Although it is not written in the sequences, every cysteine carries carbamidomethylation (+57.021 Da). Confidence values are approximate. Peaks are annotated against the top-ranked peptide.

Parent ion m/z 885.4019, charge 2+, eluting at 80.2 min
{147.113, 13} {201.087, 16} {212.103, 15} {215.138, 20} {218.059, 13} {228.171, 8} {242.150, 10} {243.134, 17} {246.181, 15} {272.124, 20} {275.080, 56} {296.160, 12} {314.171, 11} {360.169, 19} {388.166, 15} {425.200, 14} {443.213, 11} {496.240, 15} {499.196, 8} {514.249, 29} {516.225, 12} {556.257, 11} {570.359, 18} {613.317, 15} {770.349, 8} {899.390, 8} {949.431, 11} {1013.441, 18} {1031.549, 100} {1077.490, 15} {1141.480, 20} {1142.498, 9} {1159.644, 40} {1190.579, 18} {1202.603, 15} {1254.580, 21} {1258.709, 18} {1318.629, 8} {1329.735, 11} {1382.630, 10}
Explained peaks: 556.257 = y4, 770.349 = y6 +DV, 899.390 = y7 +E, 1013.441 = y8 +N, 1141.480 = y9 +Q, 1254.580 = y10 +L, 1382.630 = y11 +Q, 218.059 = b2 +CG, 275.080 = b3 +G, 388.166 = b4 +L, 516.225 = b5 +Q, 949.431 = y8-CH4SO, 1077.490 = y9-CH4SO, 1190.579 = y10-CH4SO, 1318.629 = y11-CH4SO, 499.196 = b5-NH3, 360.169 = a4
Possible sequences:
* CGGLQLQNEDVYM(+15.99)AR (0.99)
Modified residues: oxidation on M13
Molecular formula: C72H116N22O26S2
Share of listed intensity explained: 37%
Cleavages seen: 9 of 14
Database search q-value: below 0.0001
Precursor neutral mass: 1768.789 Da
Residues the ladder does not order: C1-G2, D10-V11, Y12-R15

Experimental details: Species sampled: Rattus norvegicus. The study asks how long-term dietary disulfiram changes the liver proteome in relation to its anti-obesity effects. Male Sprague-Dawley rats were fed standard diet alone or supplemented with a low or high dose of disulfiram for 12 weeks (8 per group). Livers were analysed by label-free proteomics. Experimental condition: strain: Sprague-Dawley; material: liver; treatment: none (standard diet alone); dose: 0 mg/kg body weight; medium: standard diet; time: 12 weeks. Proteins were subjected to digestion with trypsin. Acquisition details: instrument Q Exactive, fragmentation HCD.